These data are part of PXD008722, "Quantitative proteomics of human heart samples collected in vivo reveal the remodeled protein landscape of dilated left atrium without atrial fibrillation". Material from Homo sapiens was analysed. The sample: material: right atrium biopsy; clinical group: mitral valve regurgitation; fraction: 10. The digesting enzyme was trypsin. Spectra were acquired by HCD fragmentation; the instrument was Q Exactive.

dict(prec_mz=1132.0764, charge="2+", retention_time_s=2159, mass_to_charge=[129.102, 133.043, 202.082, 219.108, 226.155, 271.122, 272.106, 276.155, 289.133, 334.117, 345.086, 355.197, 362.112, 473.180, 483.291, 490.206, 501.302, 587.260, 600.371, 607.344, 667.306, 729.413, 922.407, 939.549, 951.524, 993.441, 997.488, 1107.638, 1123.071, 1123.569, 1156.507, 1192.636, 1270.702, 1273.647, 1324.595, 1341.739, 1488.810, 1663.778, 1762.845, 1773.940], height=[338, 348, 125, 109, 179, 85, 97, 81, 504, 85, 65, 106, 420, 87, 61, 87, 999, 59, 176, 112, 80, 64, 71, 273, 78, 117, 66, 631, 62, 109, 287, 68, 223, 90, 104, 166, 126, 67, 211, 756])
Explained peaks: y2 +EK 276.155 | y4 +PK 501.302 | y5 +V 600.371 | y6 +E 729.413 | y8 +PL 939.549 | y10 +PA 1107.638 | y11 +Y 1270.702 | y12 +A 1341.739 | y13 +F 1488.810 | y16 +PST 1773.940 | y17++ +K 951.524 | b2 +SN 202.082 | b3 +C(cam) 362.112 | b4 +K 490.206 | b5 +P 587.260 | b8 +STF 922.407 | b9 +A 993.441 | b10 +Y 1156.507 | b12 +PA 1324.595 | b15 +PLE 1663.778 | b16 +V 1762.845 | y1-H2O 129.102 | y4-H2O 483.291 | b3-NH3 345.086 | b4-NH3 473.180 | a3 334.117 | parent-H2O++ 1123.071 | parent-NH3++ 1123.569 | KP internal 226.155 | C(cam)K internal 289.133 | PKE internal 355.197 | PAPLEV internal 607.344 | PSTFAY internal 667.306 | C(cam) immonium 133.043
Candidates:
- SNC(cam)KPSTFAYPAPLEVPKEK (confident)
Chemical formula: C102H159N25O31S | Theoretical neutral mass: 2262.1355 Da | Precursor mass error: +1.2 ppm | Share of listed intensity explained: 93% | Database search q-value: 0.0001 | Organism: Homo sapiens | Residues the ladder does not order: S1-N2, S6-T7, P11-A12, P13-L14, P17-K18, E19-K20